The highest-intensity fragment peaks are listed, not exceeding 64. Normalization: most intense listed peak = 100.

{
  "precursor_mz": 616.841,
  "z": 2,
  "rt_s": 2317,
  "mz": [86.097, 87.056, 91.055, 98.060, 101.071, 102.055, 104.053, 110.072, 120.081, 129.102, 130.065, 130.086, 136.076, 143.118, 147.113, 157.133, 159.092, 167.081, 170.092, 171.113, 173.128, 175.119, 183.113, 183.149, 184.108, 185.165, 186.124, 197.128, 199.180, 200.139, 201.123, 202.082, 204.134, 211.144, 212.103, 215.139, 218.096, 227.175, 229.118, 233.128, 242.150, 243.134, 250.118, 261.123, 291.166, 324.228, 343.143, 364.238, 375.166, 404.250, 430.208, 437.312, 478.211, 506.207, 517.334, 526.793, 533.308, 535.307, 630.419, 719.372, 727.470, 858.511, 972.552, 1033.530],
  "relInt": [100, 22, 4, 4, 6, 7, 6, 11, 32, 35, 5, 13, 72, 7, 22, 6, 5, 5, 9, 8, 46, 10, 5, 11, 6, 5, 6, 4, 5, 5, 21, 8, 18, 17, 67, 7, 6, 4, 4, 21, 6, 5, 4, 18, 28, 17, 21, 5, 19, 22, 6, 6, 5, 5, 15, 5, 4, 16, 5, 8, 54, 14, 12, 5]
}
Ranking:
1) YPNMPIILSGK | 99%
Mods: none
Monoisotopic mass: 1231.6635 Da
Explained intensity: 80%
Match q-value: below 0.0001
Order not fixed by the main ion series: none
Peak labels: {"imm(L/I)": 86.097, "imm(Y)": 136.076, "internal PN": 212.103, "y7": 727.470, "internal LS-CO": 173.128, "y1-H2O": 129.102, "y3": 291.166, "y1": 147.113, "y4": 404.250, "imm(N)": 87.056, "a2": 233.128, "internal PNM": 343.143, "internal LS": 201.123, "b3": 375.166, "b2": 261.123, "y2": 204.134, "internal PI": 211.144, "internal PII": 324.228, "y10++": 535.307, "y5": 517.334, "y8": 858.511, "y1-NH3": 130.086, "y9": 972.552, "internal PI-CO": 183.149, "internal PIIL": 437.312, "internal PN-CO": 184.108, "imm(M)": 104.053, "y2-H2O": 186.124, "y7++": 364.238, "internal II-CO": 199.180, "y6": 630.419, "a4": 478.211, "y10-NH3++": 526.793, "b4": 506.207, "internal LS-H2O": 183.113, "internal II": 227.175}

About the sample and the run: The origin of the sample is Aliivibrio salmonicida LFI1238. Conditions of this sample: strain: LFI1238; medium: minimal medium with 1% beta-chitin as sole carbon source; time: mid-exponential phase. Protease used: trypsin. Measured on Q Exactive (HCD).